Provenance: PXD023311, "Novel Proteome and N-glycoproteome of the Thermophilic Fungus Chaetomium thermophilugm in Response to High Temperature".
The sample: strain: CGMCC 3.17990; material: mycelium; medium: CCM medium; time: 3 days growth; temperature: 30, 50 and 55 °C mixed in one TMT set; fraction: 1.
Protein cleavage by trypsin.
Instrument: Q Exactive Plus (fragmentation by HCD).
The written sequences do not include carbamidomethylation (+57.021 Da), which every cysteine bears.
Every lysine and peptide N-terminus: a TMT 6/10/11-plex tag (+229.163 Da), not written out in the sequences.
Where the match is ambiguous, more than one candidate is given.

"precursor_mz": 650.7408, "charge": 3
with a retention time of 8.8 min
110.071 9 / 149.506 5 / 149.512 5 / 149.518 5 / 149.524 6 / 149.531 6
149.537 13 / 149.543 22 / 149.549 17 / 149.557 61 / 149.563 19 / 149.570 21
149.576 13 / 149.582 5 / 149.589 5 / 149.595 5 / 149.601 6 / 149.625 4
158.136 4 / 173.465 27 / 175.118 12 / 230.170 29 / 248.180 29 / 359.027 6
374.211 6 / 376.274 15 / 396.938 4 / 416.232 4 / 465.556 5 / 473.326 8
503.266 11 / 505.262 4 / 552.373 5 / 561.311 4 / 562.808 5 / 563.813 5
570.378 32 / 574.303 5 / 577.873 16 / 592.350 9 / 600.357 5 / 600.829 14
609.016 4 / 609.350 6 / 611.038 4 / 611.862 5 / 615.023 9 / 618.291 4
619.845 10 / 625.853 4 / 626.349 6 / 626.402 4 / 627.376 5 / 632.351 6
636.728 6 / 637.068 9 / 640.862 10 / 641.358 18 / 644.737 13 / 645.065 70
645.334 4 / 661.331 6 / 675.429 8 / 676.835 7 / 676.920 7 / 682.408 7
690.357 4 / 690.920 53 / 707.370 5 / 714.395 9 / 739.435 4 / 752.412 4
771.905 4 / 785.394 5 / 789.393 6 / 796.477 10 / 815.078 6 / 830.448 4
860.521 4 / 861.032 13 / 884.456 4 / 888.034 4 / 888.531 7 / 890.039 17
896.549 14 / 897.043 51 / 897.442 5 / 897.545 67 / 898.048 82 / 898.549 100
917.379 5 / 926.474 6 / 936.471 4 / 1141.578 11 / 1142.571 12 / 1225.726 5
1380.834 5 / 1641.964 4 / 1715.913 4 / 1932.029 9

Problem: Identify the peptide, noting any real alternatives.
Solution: SQRPVKPEPPK
Confidence: 99%

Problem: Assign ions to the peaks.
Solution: 376.274 (y1), 473.326 (y2), 570.378 (y3), 796.477 (y5), 675.429 (y8 2+), 577.873 (b6 2+), 626.402 (b7 2+), 1380.834 (b8), 690.920 (b8 2+), 644.737 (prec-H2O 3+), 645.065 (prec-NH3 3+), 230.170 (tag ion)

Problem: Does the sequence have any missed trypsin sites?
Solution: Zero.

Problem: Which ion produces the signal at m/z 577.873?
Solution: The peak at m/z 577.873 is the ion b6 2+, which here means the first 6 residues (SQRPVK), charge 2+.

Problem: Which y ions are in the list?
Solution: y1, y2, y3, y5 and y8.

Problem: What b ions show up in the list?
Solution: b6, b7 and b8.